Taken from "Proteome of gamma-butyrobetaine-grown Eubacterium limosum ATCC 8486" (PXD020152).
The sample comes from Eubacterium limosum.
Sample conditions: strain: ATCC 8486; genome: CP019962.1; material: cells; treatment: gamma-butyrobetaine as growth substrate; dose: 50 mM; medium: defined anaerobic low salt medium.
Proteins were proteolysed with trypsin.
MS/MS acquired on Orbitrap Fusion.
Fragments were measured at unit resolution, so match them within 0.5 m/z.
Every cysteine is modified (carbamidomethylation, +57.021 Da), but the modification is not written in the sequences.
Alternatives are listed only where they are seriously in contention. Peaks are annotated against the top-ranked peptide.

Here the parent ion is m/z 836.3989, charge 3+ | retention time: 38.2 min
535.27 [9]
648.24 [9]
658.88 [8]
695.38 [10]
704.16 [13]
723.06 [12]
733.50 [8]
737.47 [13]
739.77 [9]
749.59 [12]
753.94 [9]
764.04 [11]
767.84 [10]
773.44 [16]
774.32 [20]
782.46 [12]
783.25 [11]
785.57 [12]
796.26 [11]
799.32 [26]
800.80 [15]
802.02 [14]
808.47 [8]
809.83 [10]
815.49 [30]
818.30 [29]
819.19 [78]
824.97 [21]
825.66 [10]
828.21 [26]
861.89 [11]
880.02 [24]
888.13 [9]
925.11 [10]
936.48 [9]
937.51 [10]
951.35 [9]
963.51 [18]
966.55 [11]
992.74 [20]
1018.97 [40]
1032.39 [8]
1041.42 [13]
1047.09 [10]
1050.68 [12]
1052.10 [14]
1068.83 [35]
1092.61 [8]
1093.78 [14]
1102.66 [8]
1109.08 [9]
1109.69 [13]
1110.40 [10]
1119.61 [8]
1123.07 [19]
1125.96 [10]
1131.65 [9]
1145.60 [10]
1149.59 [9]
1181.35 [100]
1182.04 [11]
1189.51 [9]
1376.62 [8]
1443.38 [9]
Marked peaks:
  1181.35 b21^2
  1068.83 y18^2
  880.02 y15^2
  963.51 b9
  704.16 b13^2
  936.48 y16^2
  1131.65 b20^2
  1092.61 b10
Sequence: SNAVTYIDVELNSSEEYFEAVK (confidence 60%)
Neutral mass: 2506.175 Da